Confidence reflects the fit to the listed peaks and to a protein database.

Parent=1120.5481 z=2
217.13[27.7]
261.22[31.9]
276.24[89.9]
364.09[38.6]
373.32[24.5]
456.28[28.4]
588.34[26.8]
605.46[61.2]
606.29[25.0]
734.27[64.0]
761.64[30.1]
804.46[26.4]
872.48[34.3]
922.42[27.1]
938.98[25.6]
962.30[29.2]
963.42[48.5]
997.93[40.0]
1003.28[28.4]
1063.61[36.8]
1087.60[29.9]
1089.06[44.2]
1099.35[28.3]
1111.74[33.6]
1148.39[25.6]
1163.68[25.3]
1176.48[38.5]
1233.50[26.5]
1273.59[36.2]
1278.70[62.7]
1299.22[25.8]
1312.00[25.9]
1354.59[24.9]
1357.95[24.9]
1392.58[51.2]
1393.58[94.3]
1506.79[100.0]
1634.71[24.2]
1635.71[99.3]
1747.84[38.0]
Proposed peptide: SEFKLELDDVTSN(deam)MEQIIK, 75% or SEFKLELDDVTSNMEQ(deam)IIK, 15%
Ion assignments for the leading candidate:
217.13[27.7] "b2"
261.22[31.9] "?"
276.24[89.9] "?"
364.09[38.6] "b3"
373.32[24.5] "y3"
456.28[28.4] "?"
588.34[26.8] "b5-17"
605.46[61.2] "b5"
606.29[25.0] "b5 M+1"
734.27[64.0] "b6"
761.64[30.1] "?"
804.46[26.4] "?"
872.48[34.3] "?"
922.42[27.1] "?"
938.98[25.6] "y16^2"
962.30[29.2] "b8"
963.42[48.5] "y8"
997.93[40.0] "?"
1003.28[28.4] "?"
1063.61[36.8] "?"
1087.60[29.9] "?"
1089.06[44.2] "?"
1099.35[28.3] "?"
1111.74[33.6] "precursor-18^2"
1148.39[25.6] "?"
1163.68[25.3] "y10"
1176.48[38.5] "b10"
1233.50[26.5] "?"
1273.59[36.2] "?"
1278.70[62.7] "y11"
1299.22[25.8] "?"
1312.00[25.9] "?"
1354.59[24.9] "?"
1357.95[24.9] "?"
1392.58[51.2] "?"
1393.58[94.3] "y12"
1506.79[100.0] "y13"
1634.71[24.2] "?"
1635.71[99.3] "y14"
1747.84[38.0] "?"

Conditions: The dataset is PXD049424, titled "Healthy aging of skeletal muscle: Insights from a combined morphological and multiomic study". The material is from Homo sapiens. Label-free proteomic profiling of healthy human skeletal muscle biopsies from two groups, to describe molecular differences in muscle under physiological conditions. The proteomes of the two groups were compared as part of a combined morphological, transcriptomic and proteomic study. Recorded for this sample: material: skeletal muscle biopsy; clinical group: healthy (no neuromuscular disorder); extract: whole tissue protein lysate, tryptic digest. Proteins were digested with trypsin. Acquisition: HCD on Orbitrap Fusion Lumos. The fragment scans are low resolution (about ±0.5 m/z).